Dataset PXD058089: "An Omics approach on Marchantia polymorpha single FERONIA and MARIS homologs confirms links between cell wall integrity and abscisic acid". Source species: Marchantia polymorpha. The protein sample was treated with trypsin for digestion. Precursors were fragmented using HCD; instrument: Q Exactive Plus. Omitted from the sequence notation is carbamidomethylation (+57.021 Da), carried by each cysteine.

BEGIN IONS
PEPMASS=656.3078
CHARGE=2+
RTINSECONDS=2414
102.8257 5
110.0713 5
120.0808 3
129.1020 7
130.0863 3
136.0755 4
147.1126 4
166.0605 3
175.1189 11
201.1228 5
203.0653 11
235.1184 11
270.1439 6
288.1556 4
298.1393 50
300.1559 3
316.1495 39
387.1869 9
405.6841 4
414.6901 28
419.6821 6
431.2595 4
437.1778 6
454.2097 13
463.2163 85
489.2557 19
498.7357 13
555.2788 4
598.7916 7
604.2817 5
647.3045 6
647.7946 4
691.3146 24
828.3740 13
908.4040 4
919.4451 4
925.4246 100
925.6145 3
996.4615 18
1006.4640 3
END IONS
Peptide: DSLAPHSDWQR - 99%
Molecular formula: C56H82N18O19; Explained intensity: 90%; Observed mass: 1310.601 Da; Order not fixed by the main ion series: W9-Q10
Assigned peaks: 110.0713 (immonium H) | 175.1189 (y1) | 201.1228 (int. SL) | 203.0653 (b2) | 235.1184 (int. PH) | 288.1556 (a3) | 298.1393 (b3-H2O) | 316.1495 (b3) | 387.1869 (b4) | 405.6841 (y6-H2O++) | 414.6901 (y6++) | 437.1778 (int. PHSD) | 454.2097 (y7-H2O++) | 463.2163 (y7++) | 489.2557 (y3) | 498.7357 (y8++) | 555.2788 (y9++) | 598.7916 (y10++) | 604.2817 (y4) | 647.3045 (p-H2O++) | 647.7946 (p-NH3++) | 691.3146 (y5) | 828.3740 (y6) | 908.4040 (y7-NH3) | 925.4246 (y7) | 996.4615 (y8)